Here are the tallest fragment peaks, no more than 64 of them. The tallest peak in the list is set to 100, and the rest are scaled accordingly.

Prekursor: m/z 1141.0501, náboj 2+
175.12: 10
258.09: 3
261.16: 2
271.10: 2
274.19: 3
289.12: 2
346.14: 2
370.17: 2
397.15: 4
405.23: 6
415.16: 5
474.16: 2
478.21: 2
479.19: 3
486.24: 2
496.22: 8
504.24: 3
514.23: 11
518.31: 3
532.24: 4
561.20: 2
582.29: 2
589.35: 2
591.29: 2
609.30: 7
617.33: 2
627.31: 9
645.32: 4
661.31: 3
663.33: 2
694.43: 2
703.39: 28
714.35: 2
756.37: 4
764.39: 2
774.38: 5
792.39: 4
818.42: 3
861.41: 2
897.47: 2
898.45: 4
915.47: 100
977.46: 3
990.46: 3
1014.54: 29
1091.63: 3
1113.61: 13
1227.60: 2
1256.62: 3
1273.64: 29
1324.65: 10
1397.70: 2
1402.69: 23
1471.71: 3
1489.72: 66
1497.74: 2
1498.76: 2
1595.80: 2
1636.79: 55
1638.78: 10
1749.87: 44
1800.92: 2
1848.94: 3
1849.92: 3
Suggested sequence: GSGSGSVLFSEC(+57.02)VVPDNALMVR [almost certain]
Chemical formula: C96H157N27O33S2 | Monoisotopic mass: 2280.0879 Da | Protein match: Acyl-CoA dehydrogenase YdbM (ydbM, A0ABY3ZDR6) | Protein's organism: Streptomyces rimosus | Measured neutral mass: 2280.086 Da
Assigned peaks: [(175.12, "y(1) +R"), (274.19, "y(2) +V"), (405.23, "y(3) +M"), (518.31, "y(4) +L"), (589.35, "y(5) +A"), (703.39, "y(6) +N"), (818.42, "y(7) +D"), (915.47, "y(8) +P"), (1014.54, "y(9) +V"), (1113.61, "y(10) +V"), (1273.64, "y(11) +C(+57.02)"), (1402.69, "y(12) +E"), (1489.72, "y(13) +S"), (1636.79, "y(14) +F"), (1749.87, "y(15) +L"), (1848.94, "y(16) +V"), (289.12, "b(4)"), (346.14, "b(5) +G"), (532.24, "b(7) +SV"), (645.32, "b(8) +L"), (792.39, "b(9) +F"), (897.47, "y(8)-H2O"), (898.45, "y(8)-NH3"), (1256.62, "y(11)-NH3"), (1471.71, "y(13)-H2O"), (271.10, "b(4)-H2O"), (415.16, "b(6)-H2O"), (514.23, "b(7)-H2O"), (627.31, "b(8)-H2O"), (774.38, "b(9)-H2O"), (861.41, "b(10)-H2O"), (990.46, "b(11)-H2O"), (504.24, "a(7)"), (617.33, "a(8)"), (764.39, "a(9)"), (261.16, "int LF")]

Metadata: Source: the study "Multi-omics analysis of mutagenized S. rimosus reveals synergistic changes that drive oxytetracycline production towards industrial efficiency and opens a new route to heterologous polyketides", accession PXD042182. Taxonomy: Streptomyces rimosus subsp. rimosus. Experimental condition: material: cells. Digest: trypsin. Note that the instrument was Q Exactive HF. Where isotope peaks gave a fragment's charge, it was converted to its singly charged m/z.